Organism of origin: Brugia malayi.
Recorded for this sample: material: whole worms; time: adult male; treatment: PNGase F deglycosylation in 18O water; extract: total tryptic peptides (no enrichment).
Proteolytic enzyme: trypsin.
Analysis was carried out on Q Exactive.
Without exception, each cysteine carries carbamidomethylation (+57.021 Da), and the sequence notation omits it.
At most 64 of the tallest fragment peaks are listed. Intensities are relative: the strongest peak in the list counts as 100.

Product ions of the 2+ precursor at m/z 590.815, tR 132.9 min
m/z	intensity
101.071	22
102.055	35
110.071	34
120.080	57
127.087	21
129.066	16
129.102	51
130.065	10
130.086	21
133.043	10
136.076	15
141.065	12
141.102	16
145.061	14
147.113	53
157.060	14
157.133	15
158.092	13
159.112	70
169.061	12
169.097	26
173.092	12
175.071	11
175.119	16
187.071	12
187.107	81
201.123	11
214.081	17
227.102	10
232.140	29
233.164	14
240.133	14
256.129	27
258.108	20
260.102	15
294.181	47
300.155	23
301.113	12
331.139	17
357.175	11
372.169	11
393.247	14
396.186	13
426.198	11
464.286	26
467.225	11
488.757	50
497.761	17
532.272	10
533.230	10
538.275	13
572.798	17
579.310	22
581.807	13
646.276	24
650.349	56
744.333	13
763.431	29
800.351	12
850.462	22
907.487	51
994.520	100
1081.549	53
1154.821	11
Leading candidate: VSSGSLADAVFK
P(correct): 99%
Chemical formula: C52H85N13O18
Calculated mass: 1179.6136 Da
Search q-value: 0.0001
Observed mass: 1179.615 Da
Order not fixed by the main ion series: none
Matched peaks: 994.520: y10, 187.107: b2, 159.112: a2, 120.080: imm(F), 650.349: y6, 147.113: y1, 1081.549: y11, 129.102: y1-H2O, 907.487: y9, 488.757: y10-H2O^2, 294.181: y2, 763.431: y7, 256.129: b3-H2O, 464.286: y4, 169.097: b2-H2O, 300.155: LAD internal, 579.310: y5, 850.462: y8, 130.086: y1-NH3, 258.108: ADA internal, 497.761: y10^2, 393.247: y3, 157.060: SS-H2O internal, 145.061: SG internal, 581.807: p-H2O^2, 187.071: AD internal, 201.123: SL internal, 357.175: ADAV internal, 175.071: SS internal, 532.272: y11-H2O^2